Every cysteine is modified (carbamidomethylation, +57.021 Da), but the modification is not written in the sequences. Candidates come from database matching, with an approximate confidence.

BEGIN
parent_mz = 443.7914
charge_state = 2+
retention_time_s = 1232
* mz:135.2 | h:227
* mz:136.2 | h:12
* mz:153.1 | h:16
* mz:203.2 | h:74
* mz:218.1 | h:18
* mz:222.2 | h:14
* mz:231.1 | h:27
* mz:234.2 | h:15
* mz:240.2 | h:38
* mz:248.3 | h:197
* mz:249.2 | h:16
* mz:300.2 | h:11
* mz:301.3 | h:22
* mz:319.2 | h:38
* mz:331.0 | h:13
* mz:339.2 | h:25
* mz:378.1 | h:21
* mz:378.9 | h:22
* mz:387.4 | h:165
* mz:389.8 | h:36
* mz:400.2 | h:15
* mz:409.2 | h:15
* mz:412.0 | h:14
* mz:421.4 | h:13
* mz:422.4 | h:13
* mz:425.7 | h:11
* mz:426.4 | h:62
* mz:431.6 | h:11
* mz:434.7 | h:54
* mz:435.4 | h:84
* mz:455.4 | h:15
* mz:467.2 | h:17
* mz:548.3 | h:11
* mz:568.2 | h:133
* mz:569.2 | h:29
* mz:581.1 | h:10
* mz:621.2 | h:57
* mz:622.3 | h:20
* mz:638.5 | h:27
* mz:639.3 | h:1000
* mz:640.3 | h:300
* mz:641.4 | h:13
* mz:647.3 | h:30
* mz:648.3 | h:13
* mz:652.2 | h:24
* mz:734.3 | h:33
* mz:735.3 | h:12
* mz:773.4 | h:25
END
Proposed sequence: LK(+6)ATQVSK(+6) 99%
Modified residues: a heavy SILAC label on K2 and a heavy SILAC label on K8
Chemical formula: C26[13C]12H71N11O12
Calculated monoisotopic mass: 885.5686 Da
Error: -0.4 ppm
Bonds covered: 6 of 7
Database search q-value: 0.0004
Fragment matches: y1-H2O 135.2, b2-NH3 231.1, y2 240.2, b2 248.3, b3-H2O 301.3, b3 319.2, y3 339.2, y7^2 387.4, p-H2O^2 434.7, y5 568.2, y5 13C 569.2, y6-H2O 621.2, y6 639.3, y6 13C 640.3, b6 647.3, b6 13C 648.3, b7 734.3, b7 13C 735.3, y7 773.4

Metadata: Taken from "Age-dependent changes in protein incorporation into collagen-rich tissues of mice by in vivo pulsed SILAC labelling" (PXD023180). The material is from Mus musculus. Digestion of the proteins employed trypsin. The fragments were produced by CID. Fragment m/z values are accurate only to about 0.5.